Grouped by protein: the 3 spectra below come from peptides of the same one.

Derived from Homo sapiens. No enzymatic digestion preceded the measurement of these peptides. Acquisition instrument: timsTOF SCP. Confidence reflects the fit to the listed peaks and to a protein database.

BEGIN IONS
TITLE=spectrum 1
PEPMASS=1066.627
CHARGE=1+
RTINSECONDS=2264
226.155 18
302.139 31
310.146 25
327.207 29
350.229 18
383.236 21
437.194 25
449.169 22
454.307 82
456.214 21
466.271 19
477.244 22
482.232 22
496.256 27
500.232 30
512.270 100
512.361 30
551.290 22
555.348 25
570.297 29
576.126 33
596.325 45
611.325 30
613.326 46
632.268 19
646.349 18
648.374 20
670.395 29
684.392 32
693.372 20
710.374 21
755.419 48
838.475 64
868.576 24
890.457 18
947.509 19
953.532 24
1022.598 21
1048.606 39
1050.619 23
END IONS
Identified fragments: b5+ (512.27), y4+ (454.31), b8+ (838.48), y7+ (755.42), b6+ (613.33), parent-H2O+ (1048.61), y6+ (684.39), internal TAE (302.14), internal PTAET (500.23), internal TPK (327.21), y5+ (555.35), y9+ (953.53), b7+ (710.37), b4+ (383.24), internal PK (226.16)
Interpretation: LPTAETPKPL
Match probability: 0.99
Could also be: none in contention

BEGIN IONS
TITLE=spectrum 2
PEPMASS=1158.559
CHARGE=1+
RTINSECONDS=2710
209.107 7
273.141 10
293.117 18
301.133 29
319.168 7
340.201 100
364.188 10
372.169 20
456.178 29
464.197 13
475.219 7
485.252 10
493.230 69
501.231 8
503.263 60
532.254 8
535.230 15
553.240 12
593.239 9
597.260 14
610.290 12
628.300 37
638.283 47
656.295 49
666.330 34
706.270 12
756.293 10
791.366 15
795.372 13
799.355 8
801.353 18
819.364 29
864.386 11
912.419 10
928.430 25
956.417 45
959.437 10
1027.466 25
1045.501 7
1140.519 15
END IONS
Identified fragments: y3+ (340.20), b4+ (493.23), y4+ (503.26), b5+ (656.30), b5-H2O+ (638.28), b7+ (956.42), a5+ (628.30), y5+ (666.33), internal YEY (456.18), b6+ (819.36), internal YH (301.13), a7+ (928.43), b8+ (1027.47), internal YHA (372.17), internal YE (293.12), b6-H2O+ (801.35), internal YYHA (535.23), a6+ (791.37), y6+ (795.37), internal YYH (464.20), b3+ (364.19), internal YH-CO (273.14), y4-H2O+ (485.25), internal EYYH (593.24), b4-H2O+ (475.22), internal HA (209.11)
Interpretation: SIYEYYHAL
Match probability: 0.99
Could also be: none in contention

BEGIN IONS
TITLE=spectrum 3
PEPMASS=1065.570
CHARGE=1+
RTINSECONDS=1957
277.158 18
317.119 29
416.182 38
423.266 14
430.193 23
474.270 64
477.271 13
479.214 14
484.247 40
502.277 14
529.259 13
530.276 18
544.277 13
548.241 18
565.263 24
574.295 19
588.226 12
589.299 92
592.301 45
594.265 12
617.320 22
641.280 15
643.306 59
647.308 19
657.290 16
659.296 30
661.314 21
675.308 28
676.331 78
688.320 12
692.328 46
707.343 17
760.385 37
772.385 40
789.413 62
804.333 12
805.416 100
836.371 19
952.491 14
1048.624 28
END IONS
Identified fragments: b7+ (805.42), y5+ (589.30), y6+ (676.33), y4+ (474.27), y7+ (789.41), b5+ (592.30), y7-NH3+ (772.39), internal SDNV (416.18), internal ISDN (430.19), b5-H2O+ (574.30), b2+ (277.16), y8+ (952.49), internal YISD (479.21), b4+ (477.27)
Interpretation: IYISDNVNK
Match probability: 0.99
Could also be: none in contention

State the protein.
Hypoxia-inducible factor 1-alpha (HIF1A, Q16665).

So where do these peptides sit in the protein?
IYISDNVNK (110-118), SIYEYYHAL (274-282), LPTAETPKPL (453-462).

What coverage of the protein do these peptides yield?
Coverage = 28/826 residues = 3%.